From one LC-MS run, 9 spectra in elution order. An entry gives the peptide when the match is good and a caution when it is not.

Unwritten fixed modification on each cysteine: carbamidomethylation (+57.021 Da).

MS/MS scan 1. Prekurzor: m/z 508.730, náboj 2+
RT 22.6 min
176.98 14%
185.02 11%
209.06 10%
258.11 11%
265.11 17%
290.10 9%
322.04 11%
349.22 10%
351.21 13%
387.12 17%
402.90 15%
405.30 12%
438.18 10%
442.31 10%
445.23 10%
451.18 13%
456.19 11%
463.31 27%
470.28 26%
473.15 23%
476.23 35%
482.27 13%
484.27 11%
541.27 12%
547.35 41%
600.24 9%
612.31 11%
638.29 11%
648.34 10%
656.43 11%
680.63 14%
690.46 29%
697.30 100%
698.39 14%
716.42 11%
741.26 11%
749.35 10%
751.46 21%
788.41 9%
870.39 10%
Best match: DPNE(+14.02)AAEEK, 90%
Formula: C41H65N11O19 | Backbone bonds with an ion: 7 of 8 | Order taken from the database: D1-P2
Fragment ions:
176.98 14% (?)
185.02 11% (?)
209.06 10% (?)
258.11 11% (?)
265.11 17% (?)
290.10 9% (?)
322.04 11% (?)
349.22 10% (?)
351.21 13% (?)
387.12 17% (?)
402.90 15% (y7²⁺)
405.30 12% (y3)
438.18 10% (?)
442.31 10% (a4 or y8-H2O²⁺)
445.23 10% (?)
451.18 13% (?)
456.19 11% (?)
463.31 27% (?)
470.28 26% (b4)
473.15 23% (?)
476.23 35% (y4)
482.27 13% (?)
484.27 11% (?)
541.27 12% (b5)
547.35 41% (y5)
600.24 9% (?)
612.31 11% (b6)
638.29 11% (?)
648.34 10% (?)
656.43 11% (?)
680.63 14% (?)
690.46 29% (y6)
697.30 100% (?)
698.39 14% (?)
716.42 11% (?)
741.26 11% (b7)
749.35 10% (?)
751.46 21% (?)
788.41 9% (?)
870.39 10% (b8)

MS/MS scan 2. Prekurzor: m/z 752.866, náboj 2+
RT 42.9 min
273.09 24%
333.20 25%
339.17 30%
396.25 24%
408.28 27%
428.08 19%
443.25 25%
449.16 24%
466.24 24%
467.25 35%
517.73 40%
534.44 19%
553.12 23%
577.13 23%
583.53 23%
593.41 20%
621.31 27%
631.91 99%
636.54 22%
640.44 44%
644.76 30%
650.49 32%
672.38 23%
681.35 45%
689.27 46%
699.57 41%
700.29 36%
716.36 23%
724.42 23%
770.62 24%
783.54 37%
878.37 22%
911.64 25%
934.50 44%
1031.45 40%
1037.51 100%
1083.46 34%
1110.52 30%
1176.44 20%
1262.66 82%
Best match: AAVPGASQTAGGNGSMK with an M+1 precursor, 99%
Formula: C60H102N20O23S | Backbone bonds with an ion: 8 of 16 | Order taken from the database: S7-T9, G12-K17
Fragment ions:
273.09 24% (?)
333.20 25% (?)
339.17 30% (b4)
396.25 24% (b5)
408.28 27% (?)
428.08 19% (?)
443.25 25% (?)
449.16 24% (b6-H2O)
466.24 24% (?)
467.25 35% (b6)
517.73 40% (?)
534.44 19% (?)
553.12 23% (?)
577.13 23% (?)
583.53 23% (y13²⁺)
593.41 20% (y6)
621.31 27% (?)
631.91 99% (y14²⁺)
636.54 22% (?)
640.44 44% (?)
644.76 30% (?)
650.49 32% (y7)
672.38 23% (y15-H2O²⁺)
681.35 45% (y15²⁺)
689.27 46% (?)
699.57 41% (?)
700.29 36% (?)
716.36 23% (?)
724.42 23% (?)
770.62 24% (?)
783.54 37% (b9)
878.37 22% (?)
911.64 25% (b11)
934.50 44% (?)
1031.45 40% (?)
1037.51 100% (y11)
1083.46 34% (?)
1110.52 30% (?)
1176.44 20% (?)
1262.66 82% (y14)

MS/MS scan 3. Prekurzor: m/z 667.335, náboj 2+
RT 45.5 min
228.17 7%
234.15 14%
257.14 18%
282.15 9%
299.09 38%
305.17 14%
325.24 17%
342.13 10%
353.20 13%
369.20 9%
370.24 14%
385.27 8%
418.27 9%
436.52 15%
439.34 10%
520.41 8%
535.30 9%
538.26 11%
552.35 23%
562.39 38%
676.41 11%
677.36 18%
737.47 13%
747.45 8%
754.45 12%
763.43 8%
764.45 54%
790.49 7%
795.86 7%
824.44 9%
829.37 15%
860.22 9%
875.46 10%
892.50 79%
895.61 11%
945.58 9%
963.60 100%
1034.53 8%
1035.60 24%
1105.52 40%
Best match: LNAAAESNSGLASK with an M+1 precursor, 65% / LNAAAESN(+0.98)SGLASK, 20% / anything else, 15%
Fragment ions, taking the likeliest candidate:
228.17 7% (b2)
234.15 14% (y2)
257.14 18% (?)
282.15 9% (b3-NH3)
299.09 38% (b3)
305.17 14% (y3)
325.24 17% (?)
342.13 10% (?)
353.20 13% (b4-NH3)
369.20 9% (?)
370.24 14% (b4)
385.27 8% (?)
418.27 9% (y4)
436.52 15% (?)
439.34 10% (?)
520.41 8% (?)
535.30 9% (?)
538.26 11% (?)
552.35 23% (b6-H2O)
562.39 38% (y6)
676.41 11% (y7)
677.36 18% (?)
737.47 13% (?)
747.45 8% (?)
754.45 12% (b8-NH3)
763.43 8% (y8)
764.45 54% (?)
790.49 7% (?)
795.86 7% (?)
824.44 9% (?)
829.37 15% (?)
860.22 9% (?)
875.46 10% (y9-NH3)
892.50 79% (y9)
895.61 11% (?)
945.58 9% (y10-H2O)
963.60 100% (y10)
1034.53 8% (y11)
1035.60 24% (?)
1105.52 40% (y12)

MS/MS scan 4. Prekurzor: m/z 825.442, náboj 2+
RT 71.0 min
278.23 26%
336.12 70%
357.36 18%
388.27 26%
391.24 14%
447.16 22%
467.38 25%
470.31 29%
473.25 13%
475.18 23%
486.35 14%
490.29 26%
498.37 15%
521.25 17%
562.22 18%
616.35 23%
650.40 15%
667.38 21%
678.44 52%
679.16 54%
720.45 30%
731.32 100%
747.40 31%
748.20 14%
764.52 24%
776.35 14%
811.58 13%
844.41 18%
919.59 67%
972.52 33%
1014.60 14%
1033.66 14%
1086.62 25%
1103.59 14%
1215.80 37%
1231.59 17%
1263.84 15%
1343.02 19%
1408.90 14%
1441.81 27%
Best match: AHVQEIQIN(+0.98)GGNVAAK, 55% / AHVQEIQINGGN(+0.98)VAAK, 30% / anything else, 15%
The doubt is over which residue is modified.
Fragment ions, taking the likeliest candidate:
278.23 26% (?)
336.12 70% (?)
357.36 18% (?)
388.27 26% (y4)
391.24 14% (?)
447.16 22% (?)
467.38 25% (?)
470.31 29% (?)
473.25 13% (?)
475.18 23% (?)
486.35 14% (?)
490.29 26% (?)
498.37 15% (?)
521.25 17% (?)
562.22 18% (?)
616.35 23% (y7)
650.40 15% (a6)
667.38 21% (?)
678.44 52% (b6)
679.16 54% (?)
720.45 30% (?)
731.32 100% (y8)
747.40 31% (?)
748.20 14% (?)
764.52 24% (?)
776.35 14% (?)
811.58 13% (?)
844.41 18% (y9)
919.59 67% (b8)
972.52 33% (y10)
1014.60 14% (?)
1033.66 14% (?)
1086.62 25% (?)
1103.59 14% (?)
1215.80 37% (?)
1231.59 17% (?)
1263.84 15% (?)
1343.02 19% (?)
1408.90 14% (?)
1441.81 27% (y14)

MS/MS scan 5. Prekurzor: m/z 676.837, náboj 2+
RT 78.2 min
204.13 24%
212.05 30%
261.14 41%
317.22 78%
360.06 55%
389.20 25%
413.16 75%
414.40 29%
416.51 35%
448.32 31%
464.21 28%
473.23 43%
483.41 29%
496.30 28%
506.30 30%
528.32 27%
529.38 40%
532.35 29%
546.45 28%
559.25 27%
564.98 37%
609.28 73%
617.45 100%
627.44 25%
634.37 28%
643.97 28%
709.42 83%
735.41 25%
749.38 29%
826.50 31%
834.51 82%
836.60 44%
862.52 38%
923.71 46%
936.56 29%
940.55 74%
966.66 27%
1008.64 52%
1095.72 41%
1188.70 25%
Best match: QETATLYNAVDK, 30% / VDEFDEGSVVQK with an M+1 precursor, 5% / anything else, 65%
Another sequence also explains some of the peaks.
Fragment ions, taking the likeliest candidate:
204.13 24% (?)
212.05 30% (?)
261.14 41% (?)
317.22 78% (?)
360.06 55% (?)
389.20 25% (?)
413.16 75% (?)
414.40 29% (?)
416.51 35% (?)
448.32 31% (?)
464.21 28% (?)
473.23 43% (?)
483.41 29% (?)
496.30 28% (?)
506.30 30% (?)
528.32 27% (y5-H2O)
529.38 40% (?)
532.35 29% (?)
546.45 28% (y5)
559.25 27% (?)
564.98 37% (?)
609.28 73% (?)
617.45 100% (?)
627.44 25% (b6-NH3)
634.37 28% (?)
643.97 28% (?)
709.42 83% (y6)
735.41 25% (?)
749.38 29% (?)
826.50 31% (?)
834.51 82% (?)
836.60 44% (?)
862.52 38% (?)
923.71 46% (y8)
936.56 29% (?)
940.55 74% (?)
966.66 27% (?)
1008.64 52% (?)
1095.72 41% (y10)
1188.70 25% (b11-H2O)

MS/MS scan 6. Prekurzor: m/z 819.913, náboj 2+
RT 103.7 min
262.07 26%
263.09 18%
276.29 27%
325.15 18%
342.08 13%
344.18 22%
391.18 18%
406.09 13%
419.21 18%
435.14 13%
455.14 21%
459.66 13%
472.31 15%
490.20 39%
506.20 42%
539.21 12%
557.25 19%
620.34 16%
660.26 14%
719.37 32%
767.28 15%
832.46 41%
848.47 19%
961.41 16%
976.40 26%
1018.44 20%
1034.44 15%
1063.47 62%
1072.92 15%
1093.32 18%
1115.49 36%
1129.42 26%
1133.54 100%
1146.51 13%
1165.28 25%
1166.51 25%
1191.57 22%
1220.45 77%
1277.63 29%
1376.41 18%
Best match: ALAYSN(+0.98)GELNVTETR, 98%
Formula: C69H111N19O27 | Backbone bonds with an ion: 8 of 14 | Order taken from the database: A1-Y4, V11-E13, T14-R15
Fragment ions:
262.07 26% (?)
263.09 18% (?)
276.29 27% (y2)
325.15 18% (?)
342.08 13% (?)
344.18 22% (?)
391.18 18% (a4)
406.09 13% (?)
419.21 18% (b4)
435.14 13% (?)
455.14 21% (?)
459.66 13% (?)
472.31 15% (y8-H2O²⁺)
490.20 39% (?)
506.20 42% (y4 or b5)
539.21 12% (?)
557.25 19% (?)
620.34 16% (?)
660.26 14% (b7-H2O)
719.37 32% (y6)
767.28 15% (?)
832.46 41% (y7)
848.47 19% (?)
961.41 16% (y8)
976.40 26% (?)
1018.44 20% (y9)
1034.44 15% (b10)
1063.47 62% (?)
1072.92 15% (?)
1093.32 18% (?)
1115.49 36% (b11-H2O)
1129.42 26% (?)
1133.54 100% (y10)
1146.51 13% (?)
1165.28 25% (?)
1166.51 25% (?)
1191.57 22% (?)
1220.45 77% (y11)
1277.63 29% (?)
1376.41 18% (?)

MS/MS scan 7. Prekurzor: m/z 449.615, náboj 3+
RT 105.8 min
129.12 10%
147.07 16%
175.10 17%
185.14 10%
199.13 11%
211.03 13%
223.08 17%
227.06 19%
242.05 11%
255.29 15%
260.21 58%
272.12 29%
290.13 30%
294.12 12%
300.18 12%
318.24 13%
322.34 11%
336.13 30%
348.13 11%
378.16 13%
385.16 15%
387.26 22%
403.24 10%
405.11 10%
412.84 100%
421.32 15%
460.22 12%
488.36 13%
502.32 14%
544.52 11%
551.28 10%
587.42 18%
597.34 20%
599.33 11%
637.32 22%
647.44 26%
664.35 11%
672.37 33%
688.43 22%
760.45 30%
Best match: HRPE(+14.02)IIVIDLK, 80% / anything else, 20%
Fragment ions:
129.12 10% (y1-H2O)
147.07 16% (y1)
175.10 17% (?)
185.14 10% (?)
199.13 11% (?)
211.03 13% (?)
223.08 17% (?)
227.06 19% (?)
242.05 11% (?)
255.29 15% (?)
260.21 58% (y2)
272.12 29% (?)
290.13 30% (?)
294.12 12% (b2 or y5²⁺)
300.18 12% (?)
318.24 13% (?)
322.34 11% (?)
336.13 30% (?)
348.13 11% (?)
378.16 13% (?)
385.16 15% (?)
387.26 22% (?)
403.24 10% (?)
405.11 10% (?)
412.84 100% (?)
421.32 15% (b7-H2O²⁺)
460.22 12% (?)
488.36 13% (y4)
502.32 14% (?)
544.52 11% (b9²⁺)
551.28 10% (?)
587.42 18% (y5)
597.34 20% (?)
599.33 11% (?)
637.32 22% (?)
647.44 26% (b5)
664.35 11% (?)
672.37 33% (?)
688.43 22% (?)
760.45 30% (b6)

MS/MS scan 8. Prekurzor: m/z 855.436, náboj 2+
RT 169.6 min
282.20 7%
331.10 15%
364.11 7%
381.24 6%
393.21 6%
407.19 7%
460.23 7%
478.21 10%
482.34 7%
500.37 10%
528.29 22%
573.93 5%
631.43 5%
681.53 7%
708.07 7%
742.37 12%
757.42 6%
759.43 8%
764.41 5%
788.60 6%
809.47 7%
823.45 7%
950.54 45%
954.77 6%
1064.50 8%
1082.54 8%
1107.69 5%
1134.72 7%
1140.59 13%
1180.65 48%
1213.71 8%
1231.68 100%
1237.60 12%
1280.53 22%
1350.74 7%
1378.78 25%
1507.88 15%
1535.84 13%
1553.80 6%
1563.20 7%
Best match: NSEFPAILDDAEFLK with an M+1 precursor, 99%
Formula: C78H117N17O26 | Backbone bonds with an ion: 6 of 14 | Order taken from the database: N1-S2, A6-I7, L8-E12, F13-K15
Fragment ions:
282.20 7% (?)
331.10 15% (b3)
364.11 7% (?)
381.24 6% (?)
393.21 6% (?)
407.19 7% (y3)
460.23 7% (b4-H2O)
478.21 10% (b4)
482.34 7% (?)
500.37 10% (?)
528.29 22% (?)
573.93 5% (?)
631.43 5% (?)
681.53 7% (?)
708.07 7% (?)
742.37 12% (b7-NH3)
757.42 6% (?)
759.43 8% (b7)
764.41 5% (?)
788.60 6% (?)
809.47 7% (?)
823.45 7% (?)
950.54 45% (y8)
954.77 6% (?)
1064.50 8% (?)
1082.54 8% (?)
1107.69 5% (?)
1134.72 7% (y10)
1140.59 13% (?)
1180.65 48% (?)
1213.71 8% (y11-H2O)
1231.68 100% (y11)
1237.60 12% (?)
1280.53 22% (?)
1350.74 7% (?)
1378.78 25% (y12)
1507.88 15% (y13)
1535.84 13% (?)
1553.80 6% (?)
1563.20 7% (?)

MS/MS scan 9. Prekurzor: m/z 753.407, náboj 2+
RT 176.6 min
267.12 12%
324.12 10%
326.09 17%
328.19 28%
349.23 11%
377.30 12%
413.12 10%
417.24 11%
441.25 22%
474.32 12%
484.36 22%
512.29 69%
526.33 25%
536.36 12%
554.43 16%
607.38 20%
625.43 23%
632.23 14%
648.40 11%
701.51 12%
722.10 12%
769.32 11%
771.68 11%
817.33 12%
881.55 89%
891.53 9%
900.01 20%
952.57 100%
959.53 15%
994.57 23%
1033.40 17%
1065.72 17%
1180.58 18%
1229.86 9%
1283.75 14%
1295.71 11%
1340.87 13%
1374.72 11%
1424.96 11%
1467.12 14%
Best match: LPDDLAE(+14.02)LIYMAK, 85% / anything else, 15%
Formula: C69H112N14O21S | Backbone bonds with an ion: 8 of 12 | Order taken from the database: L1-P2, E7-L8, M11-K13
Fragment ions:
267.12 12% (?)
324.12 10% (?)
326.09 17% (b3)
328.19 28% (?)
349.23 11% (y3)
377.30 12% (?)
413.12 10% (?)
417.24 11% (?)
441.25 22% (b4)
474.32 12% (?)
484.36 22% (?)
512.29 69% (y4)
526.33 25% (a5)
536.36 12% (b5-H2O)
554.43 16% (b5)
607.38 20% (b6-H2O or y5-H2O)
625.43 23% (y5)
632.23 14% (?)
648.40 11% (y11²⁺)
701.51 12% (?)
722.10 12% (?)
769.32 11% (?)
771.68 11% (?)
817.33 12% (?)
881.55 89% (y7)
891.53 9% (?)
900.01 20% (?)
952.57 100% (y8)
959.53 15% (?)
994.57 23% (b9)
1033.40 17% (?)
1065.72 17% (y9)
1180.58 18% (y10)
1229.86 9% (?)
1283.75 14% (?)
1295.71 11% (y11)
1340.87 13% (?)
1374.72 11% (y12-H2O)
1424.96 11% (?)
1467.12 14% (?)

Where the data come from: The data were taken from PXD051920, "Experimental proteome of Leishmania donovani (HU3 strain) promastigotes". Taxonomy: Leishmania donovani. Recorded for this sample: strain: HU3; material: promastigote cells; time: mid-logarithmic growth phase; medium: RPMI with 10% fetal bovine serum and hemin. The sample was digested using trypsin. Instrument = LTQ Orbitrap Velos. The fragment scans are low resolution (about ±0.5 m/z).